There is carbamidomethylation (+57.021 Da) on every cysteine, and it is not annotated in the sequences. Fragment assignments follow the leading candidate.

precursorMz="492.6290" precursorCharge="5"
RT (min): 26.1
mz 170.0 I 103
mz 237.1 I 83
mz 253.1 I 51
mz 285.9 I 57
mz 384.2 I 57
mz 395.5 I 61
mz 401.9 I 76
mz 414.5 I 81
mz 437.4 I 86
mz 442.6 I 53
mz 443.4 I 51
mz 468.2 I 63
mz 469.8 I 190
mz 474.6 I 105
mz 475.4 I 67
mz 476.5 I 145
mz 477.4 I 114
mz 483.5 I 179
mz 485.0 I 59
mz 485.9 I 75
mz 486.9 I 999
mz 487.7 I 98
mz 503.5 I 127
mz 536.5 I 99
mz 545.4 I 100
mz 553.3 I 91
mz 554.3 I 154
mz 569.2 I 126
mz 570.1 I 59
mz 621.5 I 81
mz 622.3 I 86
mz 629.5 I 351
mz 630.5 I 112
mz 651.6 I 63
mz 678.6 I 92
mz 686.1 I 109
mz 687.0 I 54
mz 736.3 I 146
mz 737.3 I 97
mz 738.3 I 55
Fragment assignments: 736.3 y6, 437.4 y7(2+) +H, 486.9 y8(2+) +V, 629.5 y11(2+) +GLD, 686.1 y12(2+) +L, 503.5 y13(3+) +H, 285.9 b4(2+), 545.4 b9(2+), 621.5 y5 or b11-18(2+)
Best match: WM[+15.9949]VHGTSHHLGLDVHDCSQAR (98%)
Modified residues: oxidation on M2; Calculated mass: 2458.1019 Da; Precursor mass error: +2.7 ppm; Intensity explained: 42%; Bonds covered: 7 of 20; Neutral mass: 2458.109 Da

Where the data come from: The material is from Cutibacterium granulosum DSM 20700. Proteolysis was carried out with trypsin. Run on Orbitrap Fusion Lumos, fragmented with CID. Expect fragment mass errors of up to 0.5 m/z.